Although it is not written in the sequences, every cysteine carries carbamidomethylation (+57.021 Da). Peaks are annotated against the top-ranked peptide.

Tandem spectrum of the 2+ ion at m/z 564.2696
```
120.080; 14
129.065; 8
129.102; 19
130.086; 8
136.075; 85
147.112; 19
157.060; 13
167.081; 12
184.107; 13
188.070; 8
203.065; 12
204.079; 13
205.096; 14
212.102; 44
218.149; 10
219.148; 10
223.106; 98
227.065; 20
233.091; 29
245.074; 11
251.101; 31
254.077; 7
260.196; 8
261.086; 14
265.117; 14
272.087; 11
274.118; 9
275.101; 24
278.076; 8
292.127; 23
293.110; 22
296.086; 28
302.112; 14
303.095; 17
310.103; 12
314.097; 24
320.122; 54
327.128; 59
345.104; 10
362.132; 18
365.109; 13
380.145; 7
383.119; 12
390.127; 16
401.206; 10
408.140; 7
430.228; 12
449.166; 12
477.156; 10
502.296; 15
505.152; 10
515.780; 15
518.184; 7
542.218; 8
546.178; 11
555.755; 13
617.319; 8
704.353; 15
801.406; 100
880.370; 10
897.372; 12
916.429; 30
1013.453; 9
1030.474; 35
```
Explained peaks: 147.112 is y1 +K, 260.196 is y2 +L, 502.296 is y4 +NQ, 617.319 is y5 +D, 704.353 is y6 +S, 801.406 is y7 +P, 401.206 is y7²⁺, 916.429 is y8 +D, 1030.474 is y9 +N, 212.102 is b2 +PN, 327.128 is b3 +D, 129.102 is y1-H2O, 130.086 is y1-NH3, 1013.453 is y9-NH3, 310.103 is b3-NH3, 184.107 is a2, 555.755 is p-NH3²⁺, 542.218 is internal PSDNQ
Assignment: PNDPSDNQLK
Certainty: very strong, 99%
Runners-up: none found
Modified residues: none
Formula: C46H74N14O19
Calculated mass: 1126.5255 Da
Mass error: -0.7 ppm
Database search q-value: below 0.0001

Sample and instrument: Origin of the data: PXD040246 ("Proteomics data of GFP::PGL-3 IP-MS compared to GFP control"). This sample is of Caenorhabditis elegans origin. Conditions of this sample: material: embryos; treatment: heat stress (26 °C); extract: GFP-Trap immunoprecipitation. Digested with trypsin. The instrument in this experiment was Orbitrap Exploris 480; ions were fragmented by HCD.